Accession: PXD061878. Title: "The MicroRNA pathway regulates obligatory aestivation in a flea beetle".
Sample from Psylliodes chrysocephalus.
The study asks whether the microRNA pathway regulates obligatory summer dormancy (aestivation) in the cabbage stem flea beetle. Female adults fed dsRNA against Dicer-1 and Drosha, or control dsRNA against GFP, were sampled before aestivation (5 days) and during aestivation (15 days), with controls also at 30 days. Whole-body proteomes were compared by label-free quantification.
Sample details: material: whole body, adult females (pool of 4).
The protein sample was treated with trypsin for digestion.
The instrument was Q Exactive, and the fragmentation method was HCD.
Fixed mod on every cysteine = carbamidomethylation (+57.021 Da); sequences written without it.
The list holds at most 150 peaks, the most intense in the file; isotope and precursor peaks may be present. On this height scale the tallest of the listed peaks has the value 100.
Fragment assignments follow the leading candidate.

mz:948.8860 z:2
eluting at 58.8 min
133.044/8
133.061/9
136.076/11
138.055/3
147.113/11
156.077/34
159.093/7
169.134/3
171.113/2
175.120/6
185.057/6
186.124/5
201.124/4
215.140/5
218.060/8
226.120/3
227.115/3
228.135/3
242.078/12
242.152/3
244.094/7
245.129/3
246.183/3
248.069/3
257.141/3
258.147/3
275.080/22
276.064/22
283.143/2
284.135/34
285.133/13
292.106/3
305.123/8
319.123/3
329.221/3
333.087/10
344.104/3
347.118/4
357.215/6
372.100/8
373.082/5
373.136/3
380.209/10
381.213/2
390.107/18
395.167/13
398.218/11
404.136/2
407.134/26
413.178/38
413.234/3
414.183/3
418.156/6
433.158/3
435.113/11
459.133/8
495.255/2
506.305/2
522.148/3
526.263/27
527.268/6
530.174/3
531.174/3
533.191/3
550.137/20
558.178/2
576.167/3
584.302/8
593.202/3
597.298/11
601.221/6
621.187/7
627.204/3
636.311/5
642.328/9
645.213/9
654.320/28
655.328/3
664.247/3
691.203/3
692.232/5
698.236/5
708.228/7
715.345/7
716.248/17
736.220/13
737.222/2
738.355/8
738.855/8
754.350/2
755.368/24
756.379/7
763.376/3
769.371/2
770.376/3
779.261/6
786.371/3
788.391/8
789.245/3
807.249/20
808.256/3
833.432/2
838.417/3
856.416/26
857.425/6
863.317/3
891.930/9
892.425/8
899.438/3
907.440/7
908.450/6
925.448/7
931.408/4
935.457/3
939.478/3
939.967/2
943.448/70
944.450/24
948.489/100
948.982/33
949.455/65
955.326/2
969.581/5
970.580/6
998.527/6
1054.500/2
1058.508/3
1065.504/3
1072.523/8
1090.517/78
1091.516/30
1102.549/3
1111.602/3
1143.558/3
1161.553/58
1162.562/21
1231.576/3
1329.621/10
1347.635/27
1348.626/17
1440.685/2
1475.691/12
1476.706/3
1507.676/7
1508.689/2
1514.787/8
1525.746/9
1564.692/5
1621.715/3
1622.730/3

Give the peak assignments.
156.077 y1 +H
227.115 y2 +A
284.135 y3 +G
413.178 y4 +E
526.263 y5 +I
597.298 y6 +A
654.320 y7 +G
755.368 y8 +T
856.416 y9 +T
943.448 y10 +S
1090.517 y11 +F
1161.553 y12 +A
1347.635 y13 +W
1507.676 y14 +C
1564.692 y15 +G
1621.715 y16 +G
276.064 b2 +DC
333.087 b3 +G
390.107 b4 +G
550.137 b5 +C
736.220 b6 +W
807.249 b7 +A
395.167 y4-H2O
636.311 y7-H2O
925.448 y10-H2O
1143.558 y12-H2O
1329.621 y13-H2O
372.100 b4-H2O
789.245 b7-H2O
248.069 a2
779.261 a7
218.060 internal CG
242.152 internal GAI
275.080 internal CGG
319.123 internal CW-CO
347.118 internal CW
404.136 internal GCW
418.156 internal CWA
435.113 internal CGGC
133.044 imm(C(cam))
159.093 imm(W)
414.183 y4 isotope
527.268 y5 isotope
655.328 y7 isotope
737.222 b6 isotope
808.256 b7 isotope
857.425 y9 isotope
944.450 y10 isotope
1091.516 y11 isotope
1162.562 y12 isotope
1508.689 y14 isotope
1622.730 y16 isotope

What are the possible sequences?
DCGGCWAFSTTGAIEGAH
Probability correct: 99%
Other possibilities: nothing close

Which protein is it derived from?
Uncharacterized protein (PSYICH_LOCUS13381, A0A9P0GET6), residues 133 to 150.